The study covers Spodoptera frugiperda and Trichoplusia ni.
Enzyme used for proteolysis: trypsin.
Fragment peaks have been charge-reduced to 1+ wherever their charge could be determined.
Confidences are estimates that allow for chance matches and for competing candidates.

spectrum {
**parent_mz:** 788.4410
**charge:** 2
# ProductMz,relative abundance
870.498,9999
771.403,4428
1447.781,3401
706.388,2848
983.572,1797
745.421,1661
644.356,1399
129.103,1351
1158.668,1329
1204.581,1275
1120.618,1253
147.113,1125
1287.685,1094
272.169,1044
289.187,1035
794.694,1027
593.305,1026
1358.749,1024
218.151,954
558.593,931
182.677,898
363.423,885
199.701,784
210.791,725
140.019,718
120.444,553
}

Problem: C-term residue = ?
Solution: Lysine, symbol K.

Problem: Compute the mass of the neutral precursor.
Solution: 1574.867 Da. Working: subtract the proton mass 1.00728 from the m/z, then multiply by 2.

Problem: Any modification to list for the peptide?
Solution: No reportable modification.

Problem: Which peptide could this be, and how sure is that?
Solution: KPTEHLPILEEAAK
Probability correct: 99%
Close rivals: none close

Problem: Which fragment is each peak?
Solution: 129.103 (y1-H2O), 147.113 (y1), 218.151 (y2), 289.187 (y3), 593.305 (b5), 644.356 (b11²⁺), 706.388 (b6), 870.498 (y8), 983.572 (y9), 1120.618 (y10), 1158.668 (b10), 1287.685 (b11), 1358.749 (b12), 1447.781 (y13)

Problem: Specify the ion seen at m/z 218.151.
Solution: Ion y2 is the peak at m/z 218.151: the last 2 residues (AK), charge 1+.

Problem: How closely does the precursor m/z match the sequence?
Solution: The expected m/z is 788.4407, making the error +0.4 ppm.

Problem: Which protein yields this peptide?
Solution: DNA replication licensing factor MCM5 (SFRICE_003253, A0A2H1W380, Spodoptera frugiperda), residues 87 to 100 (shared; other genes: 2).

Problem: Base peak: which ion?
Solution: m/z 870.498, ion y8, the last 8 residues (PILEEAAK), charge 1+.